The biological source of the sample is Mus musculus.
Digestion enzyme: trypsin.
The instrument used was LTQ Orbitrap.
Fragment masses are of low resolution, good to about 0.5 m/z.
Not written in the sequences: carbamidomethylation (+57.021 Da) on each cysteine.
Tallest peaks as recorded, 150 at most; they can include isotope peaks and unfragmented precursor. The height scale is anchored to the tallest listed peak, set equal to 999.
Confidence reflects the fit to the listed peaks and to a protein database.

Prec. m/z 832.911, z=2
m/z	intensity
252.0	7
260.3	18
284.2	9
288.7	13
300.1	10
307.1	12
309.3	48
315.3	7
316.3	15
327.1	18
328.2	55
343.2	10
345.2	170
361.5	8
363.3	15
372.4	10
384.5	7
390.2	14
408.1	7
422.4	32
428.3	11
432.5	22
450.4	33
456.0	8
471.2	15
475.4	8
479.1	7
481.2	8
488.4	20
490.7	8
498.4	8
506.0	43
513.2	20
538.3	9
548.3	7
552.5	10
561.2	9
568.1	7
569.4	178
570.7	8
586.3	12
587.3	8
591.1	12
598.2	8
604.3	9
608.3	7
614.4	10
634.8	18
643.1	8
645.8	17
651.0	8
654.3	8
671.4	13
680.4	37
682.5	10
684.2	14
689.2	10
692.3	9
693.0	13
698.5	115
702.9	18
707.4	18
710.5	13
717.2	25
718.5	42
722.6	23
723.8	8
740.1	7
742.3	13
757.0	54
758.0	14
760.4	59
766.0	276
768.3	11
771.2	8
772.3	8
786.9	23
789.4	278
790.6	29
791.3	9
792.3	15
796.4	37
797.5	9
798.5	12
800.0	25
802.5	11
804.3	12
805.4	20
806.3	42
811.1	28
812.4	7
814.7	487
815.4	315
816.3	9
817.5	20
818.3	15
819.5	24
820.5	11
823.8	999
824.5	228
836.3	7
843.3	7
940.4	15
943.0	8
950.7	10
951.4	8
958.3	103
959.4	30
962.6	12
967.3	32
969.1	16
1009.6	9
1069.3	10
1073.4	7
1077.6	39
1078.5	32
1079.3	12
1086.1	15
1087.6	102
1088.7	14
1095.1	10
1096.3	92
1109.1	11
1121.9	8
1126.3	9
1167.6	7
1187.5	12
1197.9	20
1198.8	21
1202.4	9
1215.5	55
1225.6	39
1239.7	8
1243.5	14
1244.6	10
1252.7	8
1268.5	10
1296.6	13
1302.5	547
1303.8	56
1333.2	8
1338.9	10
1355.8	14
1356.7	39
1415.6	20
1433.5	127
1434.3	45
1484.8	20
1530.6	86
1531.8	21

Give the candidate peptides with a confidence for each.
- K[Label:13C(6)]PMSQEEMEFIQR[Label:13C(6)], probability 99%

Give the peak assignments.
y2+ = 309.3; y4+ = 569.4; y5+ = 698.5; y7+ = 958.3; y8+ = 1087.6; y10+ = 1302.5; y11+ = 1433.5; y11++ = 717.2; y12+ = 1530.6; y12++ = 766.0; b4+ = 450.4; b8+ = 967.3; b9+ = 1096.3; b11+ = 1356.7; y5-H2O+ = 680.4; y11-H2O+ = 1415.6; b3-H2O+ = 345.2; b10-H2O+ = 1225.6; p-H2O++ = 823.8; y7+ 13C = 959.4; y8+ 13C = 1088.7; y12+ 13C = 1531.8

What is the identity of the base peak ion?
Peak m/z 823.8 -> p-H2O++: the whole peptide after loss of water.